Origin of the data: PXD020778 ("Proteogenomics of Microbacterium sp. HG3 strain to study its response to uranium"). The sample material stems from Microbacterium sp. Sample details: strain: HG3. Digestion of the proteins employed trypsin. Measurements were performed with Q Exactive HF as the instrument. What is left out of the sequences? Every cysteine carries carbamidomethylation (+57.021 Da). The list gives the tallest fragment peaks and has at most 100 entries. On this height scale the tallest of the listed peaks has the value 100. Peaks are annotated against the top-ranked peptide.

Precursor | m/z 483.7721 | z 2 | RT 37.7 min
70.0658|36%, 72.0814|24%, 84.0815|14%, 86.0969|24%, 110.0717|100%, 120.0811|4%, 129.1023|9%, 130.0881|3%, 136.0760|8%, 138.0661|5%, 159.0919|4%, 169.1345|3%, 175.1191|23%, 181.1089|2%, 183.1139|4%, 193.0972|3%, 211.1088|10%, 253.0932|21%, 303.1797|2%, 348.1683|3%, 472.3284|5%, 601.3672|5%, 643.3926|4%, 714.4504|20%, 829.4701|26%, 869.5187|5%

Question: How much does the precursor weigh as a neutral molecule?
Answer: That works out to 965.530 Da: (m/z − 1.00728) × 2.

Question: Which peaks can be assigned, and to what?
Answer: y1 +R at 175.1191; y4 +LAL at 472.3284; y5 +E at 601.3672; y6 +L at 714.4504; b2 +HD at 253.0932; b3-H2O at 348.1683; L/I immonium at 86.0969; H immonium at 110.0717

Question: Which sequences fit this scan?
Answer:
#1 HDLELALR | 99%

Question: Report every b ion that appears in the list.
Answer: b2.

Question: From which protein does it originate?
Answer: Histidinol-phosphatase (PWF71_09480, A0AAJ5SGY7, Microbacterium maritypicum), residues 12 to 19; number of other genes with the same peptide: 3.